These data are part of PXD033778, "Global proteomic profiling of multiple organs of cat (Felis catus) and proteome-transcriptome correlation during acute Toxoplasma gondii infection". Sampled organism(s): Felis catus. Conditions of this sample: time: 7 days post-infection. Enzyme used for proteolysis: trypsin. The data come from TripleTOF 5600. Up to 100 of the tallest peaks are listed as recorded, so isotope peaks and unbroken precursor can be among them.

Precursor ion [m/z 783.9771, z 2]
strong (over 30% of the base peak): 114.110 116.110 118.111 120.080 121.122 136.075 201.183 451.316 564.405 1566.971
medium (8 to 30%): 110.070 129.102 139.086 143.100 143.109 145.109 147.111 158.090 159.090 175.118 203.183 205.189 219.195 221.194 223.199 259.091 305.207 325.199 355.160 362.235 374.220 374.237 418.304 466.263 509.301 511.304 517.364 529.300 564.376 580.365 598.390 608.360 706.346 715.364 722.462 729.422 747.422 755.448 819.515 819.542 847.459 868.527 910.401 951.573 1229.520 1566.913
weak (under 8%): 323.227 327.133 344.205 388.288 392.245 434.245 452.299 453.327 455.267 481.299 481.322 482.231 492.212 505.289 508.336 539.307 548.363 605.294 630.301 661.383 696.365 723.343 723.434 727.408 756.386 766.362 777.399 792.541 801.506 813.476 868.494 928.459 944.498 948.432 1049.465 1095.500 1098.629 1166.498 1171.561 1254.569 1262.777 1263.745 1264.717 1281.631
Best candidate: (itraq8)-GFVFITFK(itraq8)
P(correct): 0.99
Other candidates: none
Modified residues: an iTRAQ 8-plex tag on the N-terminus and an iTRAQ 8-plex tag on K8
Elemental formula: C64[13C]14H119N15[15N]2O16
Theoretical neutral mass: 1565.9431 Da
Explained intensity: 28%
Annotation: tag reporter 114.11; tag reporter 116.11; tag reporter 118.11; tag reporter 121.12; b(1) 362.24; y(1) 451.32; a(2) 481.30; b(2) 509.30; a(3) 580.37; y(2) 598.39; b(3) 608.36; b(4) 755.45; b(5) 868.53; b(6)-18 951.57; b(7)-18 1098.63